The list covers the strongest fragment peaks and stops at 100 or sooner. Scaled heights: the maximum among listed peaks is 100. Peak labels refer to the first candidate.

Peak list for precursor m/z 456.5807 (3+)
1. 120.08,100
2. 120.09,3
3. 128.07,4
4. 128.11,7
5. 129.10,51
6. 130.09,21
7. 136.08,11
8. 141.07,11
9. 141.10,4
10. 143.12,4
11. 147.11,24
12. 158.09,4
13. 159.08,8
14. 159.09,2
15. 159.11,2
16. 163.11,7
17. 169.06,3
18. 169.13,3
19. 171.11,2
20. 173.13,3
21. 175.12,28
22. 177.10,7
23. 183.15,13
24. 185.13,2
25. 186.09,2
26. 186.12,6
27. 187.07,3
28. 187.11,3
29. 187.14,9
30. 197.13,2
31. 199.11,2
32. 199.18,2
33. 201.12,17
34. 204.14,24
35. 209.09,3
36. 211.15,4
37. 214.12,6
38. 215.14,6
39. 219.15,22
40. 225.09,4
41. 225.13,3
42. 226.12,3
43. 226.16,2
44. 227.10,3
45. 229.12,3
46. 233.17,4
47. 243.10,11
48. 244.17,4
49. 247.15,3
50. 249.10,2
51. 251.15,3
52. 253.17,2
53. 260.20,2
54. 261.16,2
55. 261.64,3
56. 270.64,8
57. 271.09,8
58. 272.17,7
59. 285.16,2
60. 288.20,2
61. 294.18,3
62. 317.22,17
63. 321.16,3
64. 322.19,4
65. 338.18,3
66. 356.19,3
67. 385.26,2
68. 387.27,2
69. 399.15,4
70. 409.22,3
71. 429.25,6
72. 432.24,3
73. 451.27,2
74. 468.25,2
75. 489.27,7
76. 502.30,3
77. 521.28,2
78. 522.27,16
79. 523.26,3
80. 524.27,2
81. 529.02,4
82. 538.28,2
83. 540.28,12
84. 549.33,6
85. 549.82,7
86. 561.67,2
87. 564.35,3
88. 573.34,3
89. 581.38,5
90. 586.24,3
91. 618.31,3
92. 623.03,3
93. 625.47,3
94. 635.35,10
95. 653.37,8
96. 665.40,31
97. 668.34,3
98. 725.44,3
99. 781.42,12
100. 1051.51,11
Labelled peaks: 128.07 a1, 129.10 y1-H2O, 130.09 y1-NH3, 147.11 y1, 159.11 y3 2+, 186.12 y2-H2O, 187.11 y2-NH3, 204.14 y2, 243.10 a2, 261.64 b4-H2O 2+, 270.64 b4 2+, 271.09 b2, 317.22 y3, 399.15 int. PEGD, 432.24 y4, 489.27 y5, 522.27 b4-H2O, 540.28 b4, 549.33 y10 2+, 618.31 y6, 635.35 b5-H2O, 653.37 b5, 1051.51 b9
Matches:
1. [+26.0157]-EDLRLPEGDLGK	fairly confident
Mods: an acetaldehyde adduct on the N-terminus; Calculated monoisotopic mass: 1366.7092 Da; Mass error: +8.1 ppm; Intensity explained: 35%; Measured neutral mass: 1366.720 Da

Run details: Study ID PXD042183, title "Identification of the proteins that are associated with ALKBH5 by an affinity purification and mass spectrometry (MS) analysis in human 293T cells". Sampled organism(s): Homo sapiens. Experimental condition: strain: HEK293T; material: nuclear extract; genotype: overexpression of HA-tagged ALKBH5; treatment: anti-HA affinity purification (bait HA-ALKBH5); medium: DMEM with 10% fetal bovine serum; extract: anti-HA immunoprecipitate, in-gel. Cleaved with trypsin. Instrument used: Q Exactive. Fragmentation used: HCD.